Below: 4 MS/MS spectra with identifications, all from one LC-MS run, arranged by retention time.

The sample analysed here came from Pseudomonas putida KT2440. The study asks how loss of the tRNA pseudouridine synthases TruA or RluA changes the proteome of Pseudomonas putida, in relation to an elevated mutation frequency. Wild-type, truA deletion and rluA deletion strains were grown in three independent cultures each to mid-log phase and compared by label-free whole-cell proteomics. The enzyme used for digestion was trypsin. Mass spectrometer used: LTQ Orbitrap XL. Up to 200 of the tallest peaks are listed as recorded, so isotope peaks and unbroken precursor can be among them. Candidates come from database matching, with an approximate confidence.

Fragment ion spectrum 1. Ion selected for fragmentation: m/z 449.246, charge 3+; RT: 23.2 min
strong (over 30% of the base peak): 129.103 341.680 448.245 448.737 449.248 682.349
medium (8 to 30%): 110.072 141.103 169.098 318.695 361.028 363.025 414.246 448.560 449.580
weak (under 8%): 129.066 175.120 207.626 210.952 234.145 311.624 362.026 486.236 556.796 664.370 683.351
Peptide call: (pyro)-QQKKPAPVDHSK (probable, 90%)
Calculated mass: 1344.7150 Da | Stretches of unproven order: Q1-A6, P7-V8, D9-H10, S11-K12
Fragment ions: 449.248 = p^3+; 129.103 = y1-18; 682.349 = y6; 341.680 = y6^2+; 449.580 = p^3+ M+1; 110.072 = imm. H; 234.145 = y2; 486.236 = y4; 556.796 = b10^2+; 664.370 = b6; 683.351 = y6 M+1

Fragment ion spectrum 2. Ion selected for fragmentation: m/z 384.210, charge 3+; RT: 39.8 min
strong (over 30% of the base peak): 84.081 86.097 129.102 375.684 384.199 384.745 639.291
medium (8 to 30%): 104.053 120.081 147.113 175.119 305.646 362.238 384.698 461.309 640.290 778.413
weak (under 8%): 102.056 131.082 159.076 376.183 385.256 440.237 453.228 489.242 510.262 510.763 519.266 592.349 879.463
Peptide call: LGTTGEMVSKK (confident, 99%)
Calculated mass: 1149.6064 Da | Stretches of unproven order: G2-T3, G5-E6, S9-K10
Fragment ions: 84.081 = imm. K-17; 86.097 = imm. L/I; 129.102 = y1-18; 778.413 = y7; 362.238 = y3; 461.309 = y4; 104.053 = imm. M; 147.113 = y1; 510.262 = y10-18^2+; 440.237 = y8^2+; 510.763 = y10-18^2+ M+1; 519.266 = y10^2+; 102.056 = imm. E; 592.349 = y5; 879.463 = y8

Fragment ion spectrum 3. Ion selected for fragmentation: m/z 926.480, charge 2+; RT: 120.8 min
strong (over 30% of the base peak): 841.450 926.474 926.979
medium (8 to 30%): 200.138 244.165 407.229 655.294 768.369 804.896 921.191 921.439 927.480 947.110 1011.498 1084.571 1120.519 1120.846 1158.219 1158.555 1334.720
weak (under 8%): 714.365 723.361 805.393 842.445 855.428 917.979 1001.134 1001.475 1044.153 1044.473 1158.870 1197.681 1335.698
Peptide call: AANNFHLSGVPLSHYPK (probable, 90%)
Calculated mass: 1850.9428 Da | Stretches of unproven order: N3-F5, S8-V10, P11-H14, P16-K17
Fragment ions: 926.474 = p^2+; 926.979 = p^2+ M+1; 841.450 = y7; 1011.498 = b10; 244.165 = y2; 1084.571 = y10; 407.229 = y3; 927.480 = p^2+ M+2; 655.294 = b6; 1334.720 = y12; 768.369 = b7; 804.896 = b15^2+; 723.361 = b14^2+; 1197.681 = y11; 917.979 = p-17^2+; 714.365 = b14-18^2+; 855.428 = y15^2+; 805.393 = b15^2+ M+1

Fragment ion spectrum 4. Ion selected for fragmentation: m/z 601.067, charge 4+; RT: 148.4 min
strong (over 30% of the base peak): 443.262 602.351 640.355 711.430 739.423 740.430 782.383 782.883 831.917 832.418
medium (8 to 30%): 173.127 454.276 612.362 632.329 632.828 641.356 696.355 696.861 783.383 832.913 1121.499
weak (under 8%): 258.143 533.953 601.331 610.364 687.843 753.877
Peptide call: RPLSWVVGDQGIYRAEMPAQK (probable, 90%)
Calculated mass: 2400.2372 Da | Stretches of unproven order: R1-S4, G11-M17, P18-K21
Fragment ions: 739.423 = b6; 640.355 = b5; 782.383 = y14^2+; 782.883 = y14^2+ M+1; 831.917 = y15^2+; 832.418 = y15^2+ M+1; 740.430 = b6 M+1; 711.430 = a6; 443.262 = y4; 641.356 = b5 M+1; 783.383 = y14^2+ M+2; 696.355 = y12^2+; 612.362 = a5; 632.329 = y11^2+; 832.913 = y15^2+ M+2; 696.861 = y12^2+ M+1; 632.828 = y11^2+ M+1; 454.276 = b4; 753.877 = y13^2+; 258.143 = y2-17; 687.843 = y12-17^2+